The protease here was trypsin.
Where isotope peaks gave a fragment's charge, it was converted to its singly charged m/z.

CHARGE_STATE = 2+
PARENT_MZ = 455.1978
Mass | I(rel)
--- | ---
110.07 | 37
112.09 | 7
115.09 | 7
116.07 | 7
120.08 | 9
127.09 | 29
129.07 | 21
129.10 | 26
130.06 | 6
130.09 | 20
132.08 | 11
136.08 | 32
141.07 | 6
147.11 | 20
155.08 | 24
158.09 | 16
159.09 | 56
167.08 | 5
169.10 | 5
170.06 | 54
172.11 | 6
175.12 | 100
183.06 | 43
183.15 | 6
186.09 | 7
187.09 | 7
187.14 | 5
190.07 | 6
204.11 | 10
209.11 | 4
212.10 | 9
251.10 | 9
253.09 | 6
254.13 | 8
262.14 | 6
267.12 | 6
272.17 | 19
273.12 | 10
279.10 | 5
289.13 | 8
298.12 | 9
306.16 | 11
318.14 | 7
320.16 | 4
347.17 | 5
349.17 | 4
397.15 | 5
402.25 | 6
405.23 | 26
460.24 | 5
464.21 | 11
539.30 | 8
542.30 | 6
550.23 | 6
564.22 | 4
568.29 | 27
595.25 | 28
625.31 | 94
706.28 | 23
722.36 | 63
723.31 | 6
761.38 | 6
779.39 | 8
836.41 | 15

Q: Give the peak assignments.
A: 112.09 immonium R-NH3, 158.09 y1-NH3, 159.09 immonium W, 175.12 y1, 273.12 y2-NH3, 298.12 b2-NH3, 464.21 y4, 595.25 y5, 706.28 y6-NH3, 723.31 y6

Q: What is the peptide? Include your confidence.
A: WQMSSDR - good

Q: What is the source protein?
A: Claspin (LOC118275288, A0A9R0EW23, Spodoptera frugiperda), residues 1513 to 1519; number of other genes with the same peptide: 2.

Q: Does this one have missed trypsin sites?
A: Zero missed sites.